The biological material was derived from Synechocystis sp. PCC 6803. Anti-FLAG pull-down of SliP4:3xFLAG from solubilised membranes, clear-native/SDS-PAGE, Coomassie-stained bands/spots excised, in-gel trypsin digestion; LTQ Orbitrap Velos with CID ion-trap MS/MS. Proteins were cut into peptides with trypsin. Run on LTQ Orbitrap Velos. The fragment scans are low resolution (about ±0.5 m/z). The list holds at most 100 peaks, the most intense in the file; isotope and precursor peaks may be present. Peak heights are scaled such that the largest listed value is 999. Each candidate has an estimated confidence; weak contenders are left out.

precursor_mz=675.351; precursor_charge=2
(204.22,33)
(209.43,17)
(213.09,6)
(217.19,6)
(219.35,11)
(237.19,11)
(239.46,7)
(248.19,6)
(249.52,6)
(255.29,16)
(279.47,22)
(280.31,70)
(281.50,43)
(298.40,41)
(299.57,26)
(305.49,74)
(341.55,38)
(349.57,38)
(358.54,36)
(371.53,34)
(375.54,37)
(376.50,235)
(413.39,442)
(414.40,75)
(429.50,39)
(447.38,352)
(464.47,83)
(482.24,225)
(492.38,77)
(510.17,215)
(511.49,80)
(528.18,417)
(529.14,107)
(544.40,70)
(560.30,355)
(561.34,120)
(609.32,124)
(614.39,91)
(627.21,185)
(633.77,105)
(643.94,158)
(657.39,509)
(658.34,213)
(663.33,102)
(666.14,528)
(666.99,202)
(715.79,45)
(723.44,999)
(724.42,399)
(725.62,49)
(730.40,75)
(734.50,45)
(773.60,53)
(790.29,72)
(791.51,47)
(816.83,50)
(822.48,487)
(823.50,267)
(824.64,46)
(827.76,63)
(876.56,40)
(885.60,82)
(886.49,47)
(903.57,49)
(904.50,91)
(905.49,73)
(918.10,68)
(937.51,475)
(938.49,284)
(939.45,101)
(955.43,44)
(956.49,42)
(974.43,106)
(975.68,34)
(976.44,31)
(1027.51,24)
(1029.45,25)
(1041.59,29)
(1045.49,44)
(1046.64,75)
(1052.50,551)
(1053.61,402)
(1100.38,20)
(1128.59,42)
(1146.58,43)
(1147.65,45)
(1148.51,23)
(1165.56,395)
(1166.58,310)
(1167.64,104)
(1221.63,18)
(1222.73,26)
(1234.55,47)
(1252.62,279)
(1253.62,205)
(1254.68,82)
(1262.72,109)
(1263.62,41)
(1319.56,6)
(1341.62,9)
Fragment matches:
  204.22 y2
  280.31 b3-18
  413.39 b4
  414.40 b4 iso1
  447.38 y5
  510.17 b5-18
  528.18 b5
  529.14 b5 iso1
  560.30 y6
  561.34 y6 iso1
  609.32 b6-18
  627.21 b6
  666.14 precursor-18^2
  723.44 y7
  724.42 y7 iso1
  790.29 b7
  822.48 y8
  823.50 y8 iso1
  903.57 b8
  937.51 y9
  938.49 y9 iso1
  974.43 b9
  1027.51 b10-18
  1045.49 b10
  1052.50 y10
  1053.61 y10 iso1
  1128.59 b11-18
  1146.58 b11
  1147.65 y11-18
  1165.56 y11
  1166.58 y11 iso1
  1234.55 y12-18
  1252.62 y12
  1253.62 y12 iso1
What it could be:
* PSLDDVYLAATGK: high, 99%
PTMs: none
Molecular formula: C60H96N14O21
Theoretical neutral mass: 1348.6874 Da
Explained intensity: 66%
Backbone bonds with an ion: 11 of 12
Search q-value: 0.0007
Protein: ABC transporter (sll0759, Q55619)
Neutral mass: 1348.687 Da